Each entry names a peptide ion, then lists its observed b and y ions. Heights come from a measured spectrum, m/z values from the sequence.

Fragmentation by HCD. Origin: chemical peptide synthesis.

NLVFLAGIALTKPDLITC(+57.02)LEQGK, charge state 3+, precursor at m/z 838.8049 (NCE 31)
147.113 134 y1
204.134 46 y2
228.134 847 b2
327.203 701 b3
332.193 192 y3
461.235 51 y4
474.271 43 b4
574.320 55 y5
637.326 69 y11 2+
701.374 165 y12 2+
734.350 55 y6
751.898 56 y13 2+
808.440 106 y14 2+
835.398 224 y7
843.958 290 y15 2+
929.011 453 y17 2+
948.482 51 y8
964.530 591 y18 2+
1021.072 342 y19 2+
1061.566 108 y9
1094.606 913 y20 2+
1144.140 615 y21 2+
1273.646 999 y11
1401.741 122 y12
1502.788 156 y13
1615.872 59 y14
1686.909 53 y15

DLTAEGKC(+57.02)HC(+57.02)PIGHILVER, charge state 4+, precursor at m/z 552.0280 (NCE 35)
175.119 739 y1
229.118 999 b2
258.661 15 y4 2+
304.162 187 y2
315.203 13 y5 2+
330.166 264 b3
345.210 17 y9 3+
383.732 318 y6 2+
403.230 387 y3
412.243 276 y7 2+
468.785 70 y8 2+
497.583 48 y12 3+
506.729 29 b9 2+
516.314 976 y4
517.311 798 y9 2+
526.238 19 b14 3+
530.246 204 b5
540.282 79 y13 3+
559.289 490 y14 3+
597.327 242 y10 2+
602.303 384 y15 3+
625.982 635 y16 3+
629.398 448 y5
659.665 992 y17 3+
665.856 123 y11 2+
697.359 44 y18 3+
766.457 103 y6
788.853 59 b14 2+
809.919 24 y13 2+
823.478 392 y7
838.430 170 y14 2+
902.951 147 y15 2+
936.562 44 y8
938.469 31 y16 2+
1033.615 206 y9

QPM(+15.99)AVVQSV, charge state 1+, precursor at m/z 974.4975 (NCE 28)
373.154 233 b3
432.245 289 y4
444.191 332 b4
543.260 837 b5
642.328 999 b6
846.439 243 y8
857.419 295 b8

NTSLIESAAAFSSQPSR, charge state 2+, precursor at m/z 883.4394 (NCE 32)
175.119 221 y1
216.098 444 b2
303.130 105 b3
359.204 343 y3
416.214 121 b4
487.262 70 y4
529.298 47 b5
574.294 139 y5
661.326 322 y6
808.395 351 y7
879.432 487 y8
950.469 616 y9
1021.506 295 y10
1108.538 649 y11
1237.581 999 y12
1350.665 514 y13
1463.749 140 y14
1550.781 121 y15

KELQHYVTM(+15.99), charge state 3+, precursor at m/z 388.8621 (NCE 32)
166.053 551 y1
258.145 94 b2
267.101 123 y2
318.677 285 b5 2+
371.229 151 b3
400.208 553 b6 2+
449.743 100 b7 2+
499.287 99 b4
500.267 38 b8 2+
636.346 999 b5
799.410 170 b6
898.478 25 b7

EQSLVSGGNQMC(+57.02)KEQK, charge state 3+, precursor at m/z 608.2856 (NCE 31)
147.113 103 y1
258.108 82 b2
275.171 71 y2
345.140 30 b3
404.214 21 y3
532.309 22 y4
561.755 28 y9 2+
590.266 251 y10 2+
633.782 999 y11 2+
683.316 670 y12 2+
692.340 92 y5
739.858 153 y13 2+
783.374 372 y14 2+
823.380 102 y6
1122.503 18 y9
1179.525 34 y10
1266.557 78 y11

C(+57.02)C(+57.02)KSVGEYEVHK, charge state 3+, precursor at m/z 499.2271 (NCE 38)
147.113 661 y1
268.601 94 b4 2+
284.172 999 y2
321.069 429 b2
338.177 214 y5 2+
383.240 376 y3
512.283 431 y4
536.196 276 b4
675.346 548 y5
692.285 131 b6
804.389 94 y6
821.328 100 b7
861.410 329 y7

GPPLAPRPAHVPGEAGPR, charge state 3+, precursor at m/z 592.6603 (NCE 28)
155.081 194 b2
175.119 30 y1
252.134 42 b3
342.177 179 y7 2+
365.218 22 b4
391.711 11 y8 2+
400.230 46 y4
436.255 59 b5
497.783 216 b10 2+
529.273 19 y5
544.286 12 y11 2+
547.317 236 b11 2+
586.294 69 y6
670.863 217 y13 2+
683.347 481 y7
706.381 127 y14 2+
724.394 12 b15 2+
762.923 156 y15 2+
782.416 18 y8
811.450 999 y16 2+
994.558 40 b10
1093.626 51 b11

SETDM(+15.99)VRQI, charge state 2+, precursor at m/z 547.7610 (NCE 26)
132.102 41 y1
217.082 701 b2
260.160 54 y2
318.130 92 b3
331.686 29 y5 2+
389.200 20 y6 2+
416.262 334 y3
418.184 20 b7 2+
433.157 36 b4
439.724 414 y7 2+
482.214 78 b8 2+
504.245 16 y8 2+
515.330 203 y4
580.192 57 b5
662.365 192 y5
679.260 44 b6
777.392 347 y6
835.361 128 b7
878.440 999 y7
963.420 72 b8

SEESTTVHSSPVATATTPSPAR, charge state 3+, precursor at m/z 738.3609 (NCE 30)
175.119 31 y1
217.082 266 b2
264.150 98 y5 2+
314.674 32 y6 2+
343.209 46 y3
346.124 87 b3
430.241 39 y4
433.157 28 b4
523.225 20 b10 2+
527.294 999 y5
571.752 56 b11 2+
584.820 20 y12 2+
621.286 51 b12 2+
628.336 273 y13 2+
628.341 273 y6
656.804 52 b13 2+
707.328 69 b14 2+
729.389 647 y7
740.381 19 y15 2+
742.847 24 b15 2+
793.371 27 b16 2+
800.426 200 y8
840.439 8 y17 2+
871.379 38 b8
890.963 8 y18 2+
901.474 174 y9
934.479 45 y19 2+
958.411 32 b9
972.511 134 y10
999.000 46 y20 2+
1045.443 129 b10
1168.632 20 y12
1241.564 107 b12
1255.664 8 y13
1312.602 104 b13
1342.696 15 y14
1413.649 11 b14
1484.686 26 b15

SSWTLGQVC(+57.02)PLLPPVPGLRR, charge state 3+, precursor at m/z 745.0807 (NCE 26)
175.071 15 b2
175.119 9 y1
299.693 32 y5 2+
361.151 35 b3
446.280 224 y8 2+
462.198 86 b4
575.282 32 b5
607.890 69 y11 2+
632.304 13 b6
687.906 168 y12 2+
737.440 175 y13 2+
760.362 11 b7
801.469 123 y14 2+
829.980 999 y15 2+
859.431 15 b8
886.522 372 y16 2+
937.046 397 y17 2+
1030.085 59 y18 2+
1342.682 16 b12

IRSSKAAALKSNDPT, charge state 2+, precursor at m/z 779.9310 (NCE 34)
217.118 906 y2
270.192 54 b2
332.145 116 y3
393.235 51 b8 2+
449.777 98 b9 2+
513.825 253 b10 2+
557.341 116 b11 2+
572.352 87 b5
614.362 185 b12 2+
643.389 45 b6
661.315 123 y6
671.875 999 b13 2+
714.426 114 b7
785.463 237 b8
898.547 377 b9
1026.642 201 b10
1113.674 55 b11
1227.717 53 b12
1342.744 377 b13